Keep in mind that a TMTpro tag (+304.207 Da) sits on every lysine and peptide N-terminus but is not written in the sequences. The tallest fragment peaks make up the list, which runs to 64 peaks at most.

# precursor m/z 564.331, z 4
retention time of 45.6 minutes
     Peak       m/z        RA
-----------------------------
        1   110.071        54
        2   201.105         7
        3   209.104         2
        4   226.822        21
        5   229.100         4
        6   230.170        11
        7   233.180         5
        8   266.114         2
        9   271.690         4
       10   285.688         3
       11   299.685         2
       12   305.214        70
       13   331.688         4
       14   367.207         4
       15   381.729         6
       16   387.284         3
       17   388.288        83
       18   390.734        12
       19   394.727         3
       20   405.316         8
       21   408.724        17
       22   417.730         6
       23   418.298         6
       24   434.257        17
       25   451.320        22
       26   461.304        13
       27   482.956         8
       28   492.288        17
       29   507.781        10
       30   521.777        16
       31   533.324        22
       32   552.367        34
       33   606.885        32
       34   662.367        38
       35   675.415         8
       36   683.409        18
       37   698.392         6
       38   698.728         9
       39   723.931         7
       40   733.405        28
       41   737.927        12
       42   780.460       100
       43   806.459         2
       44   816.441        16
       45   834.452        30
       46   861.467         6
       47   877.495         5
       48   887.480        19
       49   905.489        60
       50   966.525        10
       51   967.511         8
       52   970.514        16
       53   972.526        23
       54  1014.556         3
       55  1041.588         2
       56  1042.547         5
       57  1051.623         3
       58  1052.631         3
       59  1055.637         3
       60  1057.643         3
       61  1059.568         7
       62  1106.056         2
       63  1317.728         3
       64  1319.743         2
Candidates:
1. EVEATAHKPMTK	near certain
Bonds covered: 11 of 11; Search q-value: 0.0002; Source protein: Putative permease (Bd1840, Q6MM08); Taxon: Bdellovibrio bacteriovorus; Precursor neutral mass: 2253.295 Da
Fragment annotation:
  110.07 H immonium
  201.11 internal PM-CO
  209.10 internal AH
  229.10 internal PM
  305.21 tag ion
  381.73 y4-H2O^2
  390.73 y4^2
  434.26 b1
  451.32 y1
  492.29 b8^3
  521.78 b7^2
  533.32 b2
  552.37 y2
  606.89 y5^2
  662.37 b3
  675.42 y6^2
  683.41 y3
  733.41 b4
  737.93 b8^2
  780.46 y4
  806.46 a5
  816.44 b5-H2O
  834.45 b5
  877.50 a6
  887.48 b6-H2O
  905.49 b6
  1014.56 a7
  1042.55 b7

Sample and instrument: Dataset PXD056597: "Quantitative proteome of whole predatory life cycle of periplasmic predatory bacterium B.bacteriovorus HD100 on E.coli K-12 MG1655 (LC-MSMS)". Sample: Bdellovibrio bacteriovorus HD100. Sample details: strain: HD100 and K-12 MG1655; material: cell pellet; genotype: wild type; medium: Ca/HEPES buffer. Cleavage enzyme: trypsin. Instrument for these spectra: Orbitrap Fusion Lumos.